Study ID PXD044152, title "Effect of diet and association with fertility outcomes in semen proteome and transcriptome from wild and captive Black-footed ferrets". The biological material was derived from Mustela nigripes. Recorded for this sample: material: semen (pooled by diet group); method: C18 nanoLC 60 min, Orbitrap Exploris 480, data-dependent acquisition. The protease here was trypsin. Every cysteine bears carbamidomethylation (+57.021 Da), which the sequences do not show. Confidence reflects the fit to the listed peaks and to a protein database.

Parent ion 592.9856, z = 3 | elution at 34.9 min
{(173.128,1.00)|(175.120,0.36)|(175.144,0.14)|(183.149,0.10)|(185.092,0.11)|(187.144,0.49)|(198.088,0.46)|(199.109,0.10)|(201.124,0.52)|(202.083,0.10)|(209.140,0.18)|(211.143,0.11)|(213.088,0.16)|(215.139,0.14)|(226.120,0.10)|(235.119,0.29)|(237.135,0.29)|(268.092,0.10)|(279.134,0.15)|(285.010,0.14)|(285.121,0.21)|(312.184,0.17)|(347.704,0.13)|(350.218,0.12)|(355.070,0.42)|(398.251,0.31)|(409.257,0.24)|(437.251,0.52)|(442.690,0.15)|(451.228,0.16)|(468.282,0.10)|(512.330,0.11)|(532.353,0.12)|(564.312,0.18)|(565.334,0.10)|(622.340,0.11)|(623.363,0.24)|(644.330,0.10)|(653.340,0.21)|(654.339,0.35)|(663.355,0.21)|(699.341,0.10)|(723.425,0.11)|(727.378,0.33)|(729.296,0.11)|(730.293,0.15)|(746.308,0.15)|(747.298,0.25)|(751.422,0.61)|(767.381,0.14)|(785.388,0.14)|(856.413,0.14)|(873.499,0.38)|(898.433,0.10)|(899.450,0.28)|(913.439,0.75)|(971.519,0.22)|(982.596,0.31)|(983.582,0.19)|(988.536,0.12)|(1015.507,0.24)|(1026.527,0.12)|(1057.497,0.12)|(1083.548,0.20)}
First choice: RLAGPQAGLGEYLFER [high]
Modifications: none
Formula: C80H125N23O23
Error: +1.7 ppm
Intensity explained: 27%
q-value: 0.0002
Residues the ladder does not order: R1-G4, P5-Q6, F14-E15
Identified fragments: 913.44: y7+, 751.42: b8+, 175.12: y1+, 727.38: y5+, 398.25: b4+, 623.36: b6+, 1083.55: y9+, 564.31: y4+, 312.18: b6++, 451.23: y3+, 856.41: y6+, 347.70: b7++, 1026.53: y8+, 723.43: a8+, 226.12: y3++